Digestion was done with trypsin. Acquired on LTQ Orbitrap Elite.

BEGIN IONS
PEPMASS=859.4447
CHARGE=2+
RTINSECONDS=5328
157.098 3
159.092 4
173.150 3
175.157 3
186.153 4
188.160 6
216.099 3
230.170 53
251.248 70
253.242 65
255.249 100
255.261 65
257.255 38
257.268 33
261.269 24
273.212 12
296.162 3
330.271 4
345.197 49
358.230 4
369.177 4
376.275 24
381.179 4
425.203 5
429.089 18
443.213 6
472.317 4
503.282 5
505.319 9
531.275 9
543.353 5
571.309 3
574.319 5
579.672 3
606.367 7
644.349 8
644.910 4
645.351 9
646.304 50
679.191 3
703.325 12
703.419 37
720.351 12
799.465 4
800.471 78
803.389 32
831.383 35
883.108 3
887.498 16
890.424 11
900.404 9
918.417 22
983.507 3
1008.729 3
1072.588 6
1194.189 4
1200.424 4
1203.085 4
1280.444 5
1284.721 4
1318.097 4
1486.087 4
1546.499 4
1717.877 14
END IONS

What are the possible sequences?
[TMT6plex]-DWDGQSPPTEK[TMT6plex] [99%]

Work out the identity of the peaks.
[(159.092, "W immonium"), (230.170, "cleaved tag"), (296.162, "int. PPT"), (345.197, "b1"), (376.275, "y1"), (425.203, "int. PPTE"), (503.282, "a2"), (505.319, "y2"), (531.275, "b2"), (606.367, "y3"), (646.304, "b3"), (703.325, "b4"), (703.419, "y4"), (800.471, "y5"), (803.389, "a5"), (831.383, "b5"), (887.498, "y6"), (890.424, "a6"), (900.404, "b6-18"), (918.417, "b6"), (1072.588, "y8"), (1717.877, "p")]

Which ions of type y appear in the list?
y1, y2, y3, y4, y5, y6 and y8.